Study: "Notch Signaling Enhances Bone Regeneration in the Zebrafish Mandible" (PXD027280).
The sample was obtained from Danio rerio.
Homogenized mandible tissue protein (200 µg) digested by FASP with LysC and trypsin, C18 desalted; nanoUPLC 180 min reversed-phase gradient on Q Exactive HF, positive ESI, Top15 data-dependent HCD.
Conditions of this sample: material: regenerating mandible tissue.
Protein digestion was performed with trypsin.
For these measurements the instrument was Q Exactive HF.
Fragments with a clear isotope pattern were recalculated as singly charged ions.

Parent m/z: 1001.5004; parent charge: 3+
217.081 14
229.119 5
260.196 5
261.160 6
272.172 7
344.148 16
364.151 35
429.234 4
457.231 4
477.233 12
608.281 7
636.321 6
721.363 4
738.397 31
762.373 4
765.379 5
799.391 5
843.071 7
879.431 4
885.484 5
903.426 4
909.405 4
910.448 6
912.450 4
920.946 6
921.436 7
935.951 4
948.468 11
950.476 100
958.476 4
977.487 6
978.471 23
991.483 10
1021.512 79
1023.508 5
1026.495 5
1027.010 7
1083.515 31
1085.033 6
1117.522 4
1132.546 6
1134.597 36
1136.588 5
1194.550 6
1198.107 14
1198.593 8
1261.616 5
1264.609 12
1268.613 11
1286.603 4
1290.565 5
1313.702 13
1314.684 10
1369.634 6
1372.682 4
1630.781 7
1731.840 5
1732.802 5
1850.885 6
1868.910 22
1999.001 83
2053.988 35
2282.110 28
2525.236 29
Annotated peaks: 217.081: b(2), 261.160: internal FI, 272.172: y(2), 364.151: b(3), 477.233: b(4), 608.281: b(5), 636.321: y(11)²⁺, 721.363: b(6), 738.397: y(6), 948.468: b(8), 950.476: y(8), 978.471: y(17)²⁺, 991.483: b(17)²⁺, 1021.512: y(9), 1027.010: b(18)²⁺, 1132.546: y(20)-H2O²⁺, 1134.597: y(10), 1198.107: y(21)²⁺, 1372.682: y(12), 1630.781: b(14), 1731.840: b(15), 1850.885: b(16)-H2O, 1868.910: b(16), 2282.110: y(20)
Sequence: SEFIMLNLVHETTDTHLAPDGFYVPR
Reliability: 90%
Mods: none
Calculated mass: 3001.4644 Da
Error: +5.0 ppm
Intensity explained: 55%
Bonds covered: 14 of 25
From protein: Ag1 (agr1, F1Q8B0)
Neutral mass: 3001.479 Da
Residues the ladder does not order: S1-E2, N7-L8, H10-D14, P19-D20, G21-V24, P25-R26